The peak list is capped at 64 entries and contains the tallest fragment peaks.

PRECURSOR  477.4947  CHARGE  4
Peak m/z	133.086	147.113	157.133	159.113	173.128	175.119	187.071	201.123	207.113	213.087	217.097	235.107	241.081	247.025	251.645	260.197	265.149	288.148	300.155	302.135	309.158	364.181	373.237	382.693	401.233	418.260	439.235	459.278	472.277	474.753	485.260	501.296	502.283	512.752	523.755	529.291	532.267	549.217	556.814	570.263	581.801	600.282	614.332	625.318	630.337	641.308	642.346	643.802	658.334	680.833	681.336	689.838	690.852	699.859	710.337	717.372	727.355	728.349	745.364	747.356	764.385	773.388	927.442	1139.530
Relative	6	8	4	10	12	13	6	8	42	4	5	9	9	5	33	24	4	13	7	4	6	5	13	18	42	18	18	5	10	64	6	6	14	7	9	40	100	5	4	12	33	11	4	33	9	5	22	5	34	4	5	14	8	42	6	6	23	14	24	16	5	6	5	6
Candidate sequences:
1. RMLQESVDALFDNGRR - very strong, 99%
Elemental formula: C79H131N27O26S; Calculated mass: 1905.9479 Da; Precursor error: +0.9 ppm; Share of listed intensity explained: 66%; Bond coverage: 12 of 15; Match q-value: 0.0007; Source protein: DNA-directed RNA polymerase subunit beta' (rpoC, Q9AAU1); Position in protein: 299-314; Measured neutral mass: 1905.950 Da; Stretches of unproven order: R1-M2, N13-R15
Peaks accounted for:
m/z 175.119: y1
m/z 187.071: DA internal
m/z 251.645: y4^2
m/z 265.149: b4^2
m/z 288.148: b2
m/z 300.155: y5-H2O^2
m/z 302.135: SVD internal
m/z 309.158: y5^2
m/z 364.181: b6-H2O^2
m/z 373.237: a3
m/z 382.693: y6^2
m/z 401.233: b3
m/z 439.235: y7^2
m/z 474.753: y8^2
m/z 485.260: y4-NH3
m/z 501.296: a4
m/z 502.283: y4
m/z 523.755: y9-NH3^2
m/z 529.291: b4
m/z 532.267: y9^2
m/z 581.801: y10^2
m/z 600.282: y5-NH3
m/z 625.318: y11^2
m/z 630.337: a5
m/z 641.308: b5-NH3
m/z 658.334: b5
m/z 680.833: y12-H2O^2
m/z 681.336: y12-H2O^2 isotope
m/z 689.838: y12^2
m/z 717.372: a6
m/z 727.355: b6-H2O
m/z 745.364: b6
m/z 747.356: y6-NH3
m/z 764.385: y6

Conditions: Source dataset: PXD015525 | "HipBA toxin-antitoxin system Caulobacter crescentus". The sample analysed here came from Caulobacter vibrioides NA1000. The digest was prepared with trypsin. Precursors were fragmented using HCD; instrument: Q Exactive.